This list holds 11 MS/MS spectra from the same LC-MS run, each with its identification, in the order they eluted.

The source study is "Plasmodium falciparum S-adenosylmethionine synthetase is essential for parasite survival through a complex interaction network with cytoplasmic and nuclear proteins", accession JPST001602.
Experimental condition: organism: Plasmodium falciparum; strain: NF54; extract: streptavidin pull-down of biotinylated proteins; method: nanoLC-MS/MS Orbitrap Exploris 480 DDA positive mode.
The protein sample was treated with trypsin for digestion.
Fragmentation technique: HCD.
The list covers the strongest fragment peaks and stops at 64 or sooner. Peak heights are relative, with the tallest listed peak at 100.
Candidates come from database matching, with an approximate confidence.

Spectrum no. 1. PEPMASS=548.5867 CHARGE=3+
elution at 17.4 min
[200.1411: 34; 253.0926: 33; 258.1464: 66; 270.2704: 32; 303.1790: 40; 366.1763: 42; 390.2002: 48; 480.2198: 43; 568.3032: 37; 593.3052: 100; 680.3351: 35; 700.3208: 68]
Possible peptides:
  NLHDLSTNNNMDQK 0.90
What each peak is: 390.2002 [y(3)], 480.2198 [b(4)], 593.3052 [b(5)], 680.3351 [b(6)], 258.1464 [y(2)-NH3], 200.1411 [a(2)], 253.0926 [int. HD], 366.1763 [int. LHD]

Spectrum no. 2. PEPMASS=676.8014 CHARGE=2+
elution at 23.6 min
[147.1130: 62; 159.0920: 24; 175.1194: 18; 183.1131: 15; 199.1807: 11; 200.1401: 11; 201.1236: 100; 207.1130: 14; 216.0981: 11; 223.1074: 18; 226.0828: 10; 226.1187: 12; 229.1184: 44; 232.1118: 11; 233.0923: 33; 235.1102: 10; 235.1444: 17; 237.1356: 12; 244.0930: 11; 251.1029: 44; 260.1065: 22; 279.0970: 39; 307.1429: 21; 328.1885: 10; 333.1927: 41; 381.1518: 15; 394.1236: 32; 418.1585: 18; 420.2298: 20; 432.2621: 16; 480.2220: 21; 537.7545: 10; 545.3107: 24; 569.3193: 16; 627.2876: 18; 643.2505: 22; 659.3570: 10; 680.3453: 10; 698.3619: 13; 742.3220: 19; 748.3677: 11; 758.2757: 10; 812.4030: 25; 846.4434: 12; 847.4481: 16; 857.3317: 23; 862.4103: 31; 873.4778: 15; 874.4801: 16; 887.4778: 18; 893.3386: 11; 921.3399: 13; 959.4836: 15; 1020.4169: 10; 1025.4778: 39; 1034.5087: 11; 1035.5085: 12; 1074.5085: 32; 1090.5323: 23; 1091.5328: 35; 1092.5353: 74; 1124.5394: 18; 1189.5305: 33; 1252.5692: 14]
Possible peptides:
  YDDFNEHVWK 0.99
What each peak is: 147.1130 [y(1)], 333.1927 [y(2)], 432.2621 [y(3)], 569.3193 [y(4)], 698.3619 [y(5)], 812.4030 [y(6)], 959.4836 [y(7)], 1074.5085 [y(8)], 537.7545 [y(8) 2+], 1189.5305 [y(9)], 279.0970 [b(2)], 394.1236 [b(3)], 921.3399 [b(7)], 1020.4169 [b(8)], 680.3453 [y(5)-H2O], 251.1029 [a(2)], 893.3386 [a(7)], 381.1518 [int. NEH], 480.2220 [int. NEHV], 159.0920 [imm W]

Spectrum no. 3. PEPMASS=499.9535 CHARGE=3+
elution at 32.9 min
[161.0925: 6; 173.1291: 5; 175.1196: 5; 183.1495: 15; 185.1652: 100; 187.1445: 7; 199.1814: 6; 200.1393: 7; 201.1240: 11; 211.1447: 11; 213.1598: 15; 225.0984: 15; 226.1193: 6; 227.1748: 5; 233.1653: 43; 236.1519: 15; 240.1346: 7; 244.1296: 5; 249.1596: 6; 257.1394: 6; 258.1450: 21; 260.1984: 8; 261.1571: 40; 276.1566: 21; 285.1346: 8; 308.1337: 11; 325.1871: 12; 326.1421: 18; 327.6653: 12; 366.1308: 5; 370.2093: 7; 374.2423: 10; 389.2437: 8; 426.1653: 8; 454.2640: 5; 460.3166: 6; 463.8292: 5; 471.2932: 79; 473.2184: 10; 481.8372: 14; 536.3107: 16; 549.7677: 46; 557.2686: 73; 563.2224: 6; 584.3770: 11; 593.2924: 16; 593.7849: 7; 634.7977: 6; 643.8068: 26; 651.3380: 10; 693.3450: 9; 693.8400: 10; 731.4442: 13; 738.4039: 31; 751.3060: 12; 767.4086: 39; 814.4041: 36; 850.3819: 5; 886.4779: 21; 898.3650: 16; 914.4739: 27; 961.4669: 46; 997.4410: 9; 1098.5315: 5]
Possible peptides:
  LRDDGPLFIPLNK 0.99
What each peak is: 261.1571 [y(2)], 374.2423 [y(3)], 471.2932 [y(4)], 236.1519 [y(4) 2+], 584.3770 [y(5)], 731.4442 [y(6)], 557.2686 [b(5)], 327.6653 [b(6) 2+], 767.4086 [b(7)], 914.4739 [b(8)], 244.1296 [y(2)-NH3], 454.2640 [y(4)-NH3], 886.4779 [a(8)], 325.1871 [int. PLN]
Probably co-isolated: LVTSHFYDFLEK, 3+, precursor 500.26. Ions: 213.1598 [b(2)], 276.1566 [y(2)], 389.2437 [y(3)], 536.3107 [y(4)], 651.3380 [y(5)], 814.4041 [y(6)], 961.4669 [y(7)], 1098.5315 [y(8)]

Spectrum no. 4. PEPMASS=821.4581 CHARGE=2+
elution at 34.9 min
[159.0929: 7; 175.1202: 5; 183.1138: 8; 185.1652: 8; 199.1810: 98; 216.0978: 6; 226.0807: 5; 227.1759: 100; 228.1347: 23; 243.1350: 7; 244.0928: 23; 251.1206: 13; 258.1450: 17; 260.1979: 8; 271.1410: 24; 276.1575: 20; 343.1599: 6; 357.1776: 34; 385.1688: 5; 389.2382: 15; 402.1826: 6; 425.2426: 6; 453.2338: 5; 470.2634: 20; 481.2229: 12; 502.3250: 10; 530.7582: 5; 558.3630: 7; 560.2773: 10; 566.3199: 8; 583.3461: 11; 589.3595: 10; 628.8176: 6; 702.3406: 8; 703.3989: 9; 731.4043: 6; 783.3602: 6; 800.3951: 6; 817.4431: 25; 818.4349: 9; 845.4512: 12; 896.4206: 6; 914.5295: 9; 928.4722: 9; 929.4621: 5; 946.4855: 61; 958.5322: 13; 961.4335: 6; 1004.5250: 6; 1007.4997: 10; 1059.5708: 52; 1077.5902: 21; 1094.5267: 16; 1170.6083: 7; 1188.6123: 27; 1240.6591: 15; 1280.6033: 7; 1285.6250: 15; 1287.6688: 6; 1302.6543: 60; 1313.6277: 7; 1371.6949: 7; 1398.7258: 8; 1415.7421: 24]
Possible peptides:
  LLINEIENNSLIEK 0.99
What each peak is: 276.1575 [y(2)], 389.2382 [y(3)], 502.3250 [y(4)], 589.3595 [y(5)], 703.3989 [y(6)], 817.4431 [y(7)], 946.4855 [y(8)], 1059.5708 [y(9)], 1188.6123 [y(10)], 1302.6543 [y(11)], 1415.7421 [y(12)], 227.1759 [b(2)], 583.3461 [b(5)], 258.1450 [y(2)-H2O], 928.4722 [y(8)-H2O], 929.4621 [y(8)-NH3], 1170.6083 [y(10)-H2O], 1285.6250 [y(11)-NH3], 1398.7258 [y(12)-NH3], 566.3199 [b(5)-NH3], 199.1810 [a(2)], 216.0978 [int. NE-CO], 226.0807 [int. NE-H2O], 228.1347 [int. IN], 243.1350 [int. EI], 244.0928 [int. NE], 357.1776 [int. INE], 470.2634 [int. LINE]
Probably co-isolated: AAQMYYDQINAILK, 2+, precursor 821.42. Ions: 260.1979 [y(2)], 271.1410 [b(3)], 402.1826 [b(4)], 558.3630 [y(5)], 914.5295 [y(8)], 1077.5902 [y(9)], 1240.6591 [y(10)], 1371.6949 [y(11)]

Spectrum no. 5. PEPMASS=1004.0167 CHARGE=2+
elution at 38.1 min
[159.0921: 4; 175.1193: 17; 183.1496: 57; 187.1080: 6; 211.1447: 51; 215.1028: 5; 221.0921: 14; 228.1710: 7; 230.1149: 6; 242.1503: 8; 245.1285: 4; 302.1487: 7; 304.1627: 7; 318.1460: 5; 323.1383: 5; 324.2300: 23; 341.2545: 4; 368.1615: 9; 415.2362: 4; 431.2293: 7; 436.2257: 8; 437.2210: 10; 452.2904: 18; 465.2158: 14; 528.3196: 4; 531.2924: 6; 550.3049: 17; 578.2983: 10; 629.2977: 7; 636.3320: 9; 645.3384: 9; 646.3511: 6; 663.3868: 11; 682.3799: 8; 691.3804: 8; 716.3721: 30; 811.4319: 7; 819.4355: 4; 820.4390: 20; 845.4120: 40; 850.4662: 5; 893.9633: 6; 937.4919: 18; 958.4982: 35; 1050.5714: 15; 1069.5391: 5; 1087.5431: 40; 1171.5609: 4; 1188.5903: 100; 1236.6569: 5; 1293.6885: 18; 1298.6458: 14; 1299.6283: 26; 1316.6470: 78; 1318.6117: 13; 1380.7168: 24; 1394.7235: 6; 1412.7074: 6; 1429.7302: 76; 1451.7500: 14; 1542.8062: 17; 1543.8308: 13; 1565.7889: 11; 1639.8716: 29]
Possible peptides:
  YGFPILQTEIEANNIER 0.99
What each peak is: 175.1193 [y(1)], 304.1627 [y(2)], 531.2924 [y(4)], 645.3384 [y(5)], 716.3721 [y(6)], 845.4120 [y(7)], 958.4982 [y(8)], 1087.5431 [y(9)], 1188.5903 [y(10)], 1316.6470 [y(11)], 1429.7302 [y(12)], 1542.8062 [y(13)], 1639.8716 [y(14)], 820.4390 [y(14) 2+], 893.9633 [y(15) 2+], 221.0921 [b(2)], 368.1615 [b(3)], 465.2158 [b(4)], 578.2983 [b(5)], 691.3804 [b(6)], 819.4355 [b(7)], 1069.5391 [y(9)-H2O], 1171.5609 [y(10)-NH3], 1298.6458 [y(11)-H2O], 1299.6283 [y(11)-NH3], 1412.7074 [y(12)-NH3], 811.4319 [y(14)-H2O 2+], 437.2210 [a(4)], 550.3049 [a(5)], 663.3868 [a(6)], 183.1496 [int. PI-CO], 211.1447 [int. PI], 230.1149 [int. QT], 242.1503 [int. LQ], 245.1285 [int. FP], 302.1487 [int. GFP], 324.2300 [int. PIL], 415.2362 [int. GFPI], 452.2904 [int. PILQ], 682.3799 [int. PILQTE]
Probably co-isolated: DVTQNASGWISTISSTVSR, 2+, precursor 1005.00. Ions: 215.1028 [b(2)], 636.3320 [y(6)], 850.4662 [y(8)], 937.4919 [y(9)], 1236.6569 [y(11)], 1293.6885 [y(12)], 1380.7168 [y(13)], 1451.7500 [y(14)], 1565.7889 [y(15)]

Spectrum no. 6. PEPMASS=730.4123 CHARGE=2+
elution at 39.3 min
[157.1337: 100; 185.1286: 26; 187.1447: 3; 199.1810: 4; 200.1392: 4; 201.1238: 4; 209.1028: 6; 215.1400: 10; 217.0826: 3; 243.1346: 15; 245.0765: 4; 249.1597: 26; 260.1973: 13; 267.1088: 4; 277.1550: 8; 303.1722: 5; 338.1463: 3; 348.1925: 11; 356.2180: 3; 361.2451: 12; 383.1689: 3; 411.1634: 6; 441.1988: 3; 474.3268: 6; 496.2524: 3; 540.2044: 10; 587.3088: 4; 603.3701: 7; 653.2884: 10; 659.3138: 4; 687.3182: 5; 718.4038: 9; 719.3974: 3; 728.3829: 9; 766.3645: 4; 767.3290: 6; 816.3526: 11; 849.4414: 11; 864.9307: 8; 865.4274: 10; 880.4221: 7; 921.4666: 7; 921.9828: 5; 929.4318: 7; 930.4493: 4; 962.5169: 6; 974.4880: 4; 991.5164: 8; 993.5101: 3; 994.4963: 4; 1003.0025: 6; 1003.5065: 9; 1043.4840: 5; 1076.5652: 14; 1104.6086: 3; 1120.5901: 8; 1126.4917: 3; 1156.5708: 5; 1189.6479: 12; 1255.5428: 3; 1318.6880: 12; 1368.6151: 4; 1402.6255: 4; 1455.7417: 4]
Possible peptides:
  LELINNELNFLK 0.90
What each peak is: 260.1973 [y(2)], 991.5164 [y(8)], 1104.6086 [y(9)], 243.1346 [b(2)], 356.2180 [b(3)], 974.4880 [y(8)-NH3], 215.1400 [a(2)]
Probably co-isolated: AIYLSDAHEINLMDELTLK, 3+, precursor 730.38. Ions: 185.1286 [b(2)], 348.1925 [b(3)], 361.2451 [y(3)], 474.3268 [y(4)], 603.3701 [y(5)], 718.4038 [y(6)], 849.4414 [y(7)], 1076.5652 [y(9)], 1189.6479 [y(10)], 1318.6880 [y(11)]

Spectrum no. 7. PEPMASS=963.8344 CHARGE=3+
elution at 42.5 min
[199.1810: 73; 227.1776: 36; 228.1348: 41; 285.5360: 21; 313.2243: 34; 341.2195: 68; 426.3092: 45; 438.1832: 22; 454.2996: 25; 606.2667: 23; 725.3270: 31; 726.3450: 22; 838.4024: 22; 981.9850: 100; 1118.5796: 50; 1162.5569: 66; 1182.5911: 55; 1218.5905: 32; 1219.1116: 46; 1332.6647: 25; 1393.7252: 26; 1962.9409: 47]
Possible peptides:
  ILGGILSC[Carbamidomethyl]IPDELDGKQEIISSIC[Carbamidomethyl]MK 0.90
What each peak is: 438.1832 [y(3)], 725.3270 [y(6)], 838.4024 [y(7)], 1393.7252 [y(12)], 1962.9409 [y(17)], 981.9850 [y(17) 2+], 1218.5905 [y(21) 2+], 227.1776 [b(2)], 341.2195 [b(4)], 454.2996 [b(5)], 199.1810 [a(2)], 313.2243 [a(4)], 426.3092 [a(5)], 228.1348 [int. LGG]

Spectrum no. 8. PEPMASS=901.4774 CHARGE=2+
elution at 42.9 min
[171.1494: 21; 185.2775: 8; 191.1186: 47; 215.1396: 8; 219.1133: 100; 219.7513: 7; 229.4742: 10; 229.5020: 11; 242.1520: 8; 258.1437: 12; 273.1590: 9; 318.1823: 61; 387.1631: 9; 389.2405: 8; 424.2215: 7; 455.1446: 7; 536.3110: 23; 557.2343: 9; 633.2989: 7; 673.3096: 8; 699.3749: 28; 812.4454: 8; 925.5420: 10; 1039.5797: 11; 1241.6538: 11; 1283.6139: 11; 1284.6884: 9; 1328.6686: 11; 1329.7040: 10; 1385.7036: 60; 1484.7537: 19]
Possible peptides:
  AFVVGSSDNLLYFIEK 0.99
What each peak is: 389.2405 [y(3)], 536.3110 [y(4)], 699.3749 [y(5)], 812.4454 [y(6)], 925.5420 [y(7)], 1039.5797 [y(8)], 1241.6538 [y(10)], 1328.6686 [y(11)], 1385.7036 [y(12)], 1484.7537 [y(13)], 219.1133 [b(2)], 318.1823 [b(3)], 258.1437 [y(2)-H2O], 191.1186 [a(2)], 424.2215 [int. LYF]

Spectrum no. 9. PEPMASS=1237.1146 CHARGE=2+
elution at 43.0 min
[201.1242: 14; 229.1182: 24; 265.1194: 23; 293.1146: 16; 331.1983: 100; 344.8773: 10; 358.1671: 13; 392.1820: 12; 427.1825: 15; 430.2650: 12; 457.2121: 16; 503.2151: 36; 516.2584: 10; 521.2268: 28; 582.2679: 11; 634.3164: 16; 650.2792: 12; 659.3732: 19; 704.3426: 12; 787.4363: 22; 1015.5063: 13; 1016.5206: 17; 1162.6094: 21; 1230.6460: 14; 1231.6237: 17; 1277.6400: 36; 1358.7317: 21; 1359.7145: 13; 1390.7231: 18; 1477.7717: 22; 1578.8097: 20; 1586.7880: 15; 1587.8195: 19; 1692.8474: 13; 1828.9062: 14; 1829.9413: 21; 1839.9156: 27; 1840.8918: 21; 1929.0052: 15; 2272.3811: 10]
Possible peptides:
  EYLDIFNTSIDFDIQTQVPSK 0.99
What each peak is: 331.1983 [y(3)], 430.2650 [y(4)], 659.3732 [y(6)], 787.4363 [y(7)], 1162.6094 [y(10)], 1277.6400 [y(11)], 1390.7231 [y(12)], 1477.7717 [y(13)], 1578.8097 [y(14)], 1692.8474 [y(15)], 1839.9156 [y(16)], 293.1146 [b(2)], 521.2268 [b(4)], 634.3164 [b(5)], 503.2151 [b(4)-H2O], 265.1194 [a(2)], 201.1242 [int. SI], 229.1182 [int. LD], 392.1820 [int. YLD]

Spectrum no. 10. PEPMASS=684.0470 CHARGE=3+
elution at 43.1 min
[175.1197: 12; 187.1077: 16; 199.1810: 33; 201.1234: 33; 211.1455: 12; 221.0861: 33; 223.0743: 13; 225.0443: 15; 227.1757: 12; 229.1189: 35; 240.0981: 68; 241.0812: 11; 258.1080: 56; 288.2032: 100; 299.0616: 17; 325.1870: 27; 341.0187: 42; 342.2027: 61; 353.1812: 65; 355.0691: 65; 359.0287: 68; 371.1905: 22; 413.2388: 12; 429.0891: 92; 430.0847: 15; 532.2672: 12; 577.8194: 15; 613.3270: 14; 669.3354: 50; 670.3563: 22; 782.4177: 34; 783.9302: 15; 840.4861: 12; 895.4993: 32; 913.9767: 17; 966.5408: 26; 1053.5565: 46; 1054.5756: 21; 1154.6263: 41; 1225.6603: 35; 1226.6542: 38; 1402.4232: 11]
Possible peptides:
  EQLIDILATSALIHEDIR 0.99
What each peak is: 175.1197 [y(1)], 288.2032 [y(2)], 532.2672 [y(4)], 669.3354 [y(5)], 782.4177 [y(6)], 895.4993 [y(7)], 966.5408 [y(8)], 1053.5565 [y(9)], 1154.6263 [y(10)], 577.8194 [y(10) 2+], 1225.6603 [y(11)], 613.3270 [y(11) 2+], 783.9302 [y(14) 2+], 840.4861 [y(15) 2+], 258.1080 [b(2)], 371.1905 [b(3)], 240.0981 [b(2)-H2O], 241.0812 [b(2)-NH3], 353.1812 [b(3)-H2O], 199.1810 [int. LI-CO], 201.1234 [int. ID-CO], 227.1757 [int. LI], 229.1189 [int. ID], 342.2027 [int. LID], 413.2388 [int. DILA], 1226.6542 [y(11) iso1]

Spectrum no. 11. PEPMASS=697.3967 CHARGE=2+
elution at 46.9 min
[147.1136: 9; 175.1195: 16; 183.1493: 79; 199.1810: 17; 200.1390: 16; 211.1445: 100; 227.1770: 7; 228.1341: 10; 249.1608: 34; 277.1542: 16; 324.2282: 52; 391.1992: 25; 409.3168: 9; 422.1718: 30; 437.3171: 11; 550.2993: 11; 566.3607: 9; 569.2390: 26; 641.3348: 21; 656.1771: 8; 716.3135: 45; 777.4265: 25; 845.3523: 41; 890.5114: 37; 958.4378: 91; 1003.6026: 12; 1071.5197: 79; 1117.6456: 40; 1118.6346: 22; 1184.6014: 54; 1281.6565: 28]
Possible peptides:
  YINILNIFIDR 0.99
What each peak is: 175.1195 [y(1)], 550.2993 [y(4)], 777.4265 [y(6)], 890.5114 [y(7)], 1003.6026 [y(8)], 1117.6456 [y(9)], 277.1542 [b(2)], 391.1992 [b(3)], 249.1608 [a(2)]
Probably co-isolated: IPLILEFFC[Carbamidomethyl]DK, 2+, precursor 697.87. Ions: 147.1136 [y(1)], 211.1445 [b(2)], 324.2282 [b(3)], 422.1718 [y(3)], 569.2390 [y(4)], 716.3135 [y(5)], 845.3523 [y(6)], 958.4378 [y(7)], 1071.5197 [y(8)], 1184.6014 [y(9)], 1281.6565 [y(10)]